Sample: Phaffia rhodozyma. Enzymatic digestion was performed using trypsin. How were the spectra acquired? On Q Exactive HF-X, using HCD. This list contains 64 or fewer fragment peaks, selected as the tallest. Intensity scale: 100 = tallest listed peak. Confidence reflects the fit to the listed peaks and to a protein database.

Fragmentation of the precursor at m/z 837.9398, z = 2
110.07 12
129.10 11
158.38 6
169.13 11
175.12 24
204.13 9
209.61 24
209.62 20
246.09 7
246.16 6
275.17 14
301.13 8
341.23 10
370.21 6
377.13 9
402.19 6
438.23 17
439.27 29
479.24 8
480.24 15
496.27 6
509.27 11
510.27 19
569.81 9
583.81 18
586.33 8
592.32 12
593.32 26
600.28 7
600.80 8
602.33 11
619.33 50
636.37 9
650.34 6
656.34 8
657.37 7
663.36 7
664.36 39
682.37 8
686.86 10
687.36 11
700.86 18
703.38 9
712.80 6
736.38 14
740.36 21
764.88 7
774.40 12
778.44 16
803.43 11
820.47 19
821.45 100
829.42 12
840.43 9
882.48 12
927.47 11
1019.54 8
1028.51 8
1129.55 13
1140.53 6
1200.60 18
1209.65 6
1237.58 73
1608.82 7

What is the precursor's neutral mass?
Mass (neutral) 1673.865 Da, computed as (m/z − 1.00728) × 2.

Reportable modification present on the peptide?
No.

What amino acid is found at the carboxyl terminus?
Lysine, i.e. K.

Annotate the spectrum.
| m/z | ion |
|---|---|
| 110.07 | Imm-H |
| 129.10 | y1-H2O |
| 204.13 | y2 |
| 275.17 | y3 |
| 341.23 | b3 |
| 438.23 | y4 |
| 509.27 | y5 |
| 510.27 | b10(2+) |
| 583.81 | b11(2+) |
| 619.33 | b12(2+) |
| 656.34 | y6 |
| 700.86 | b13(2+) |
| 736.38 | b14(2+) |
| 764.88 | b15(2+) |
| 829.42 | precursor-NH3(2+) |
| 882.48 | b9 |
| 1019.54 | b10 |

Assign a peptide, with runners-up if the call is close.
ALRPTASGQHFAYAGK
Chance of being right: 99%